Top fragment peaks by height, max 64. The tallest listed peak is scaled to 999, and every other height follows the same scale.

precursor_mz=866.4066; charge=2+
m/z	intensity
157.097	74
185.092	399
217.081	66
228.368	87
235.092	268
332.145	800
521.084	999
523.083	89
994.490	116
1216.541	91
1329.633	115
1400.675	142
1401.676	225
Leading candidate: SLYEALHDETGLAPSE (confidence 0.90)
Modified residues: none; Formula: C75H114N18O29; Monoisotopic mass: 1730.7999 Da; Error: -0.7 ppm; Bonds covered: 4 of 15; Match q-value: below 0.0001; Organism: Caulobacter vibrioides; Precursor neutral mass: 1730.799 Da; Stretches of unproven order: S1-G11, S15-E16
Fragment ions: 157.10 -> int. PS-CO; 185.09 -> int. PS; 217.08 -> y2-H2O; 235.09 -> y2; 332.15 -> y3; 1216.54 -> b11; 1329.63 -> b12; 1400.68 -> b13; 1401.68 -> b13 13C

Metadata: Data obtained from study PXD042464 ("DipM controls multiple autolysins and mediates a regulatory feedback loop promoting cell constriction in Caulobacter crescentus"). Sample from Caulobacter vibrioides. Proteins were proteolysed with trypsin. Acquisition details: instrument Q Exactive Plus, fragmentation HCD.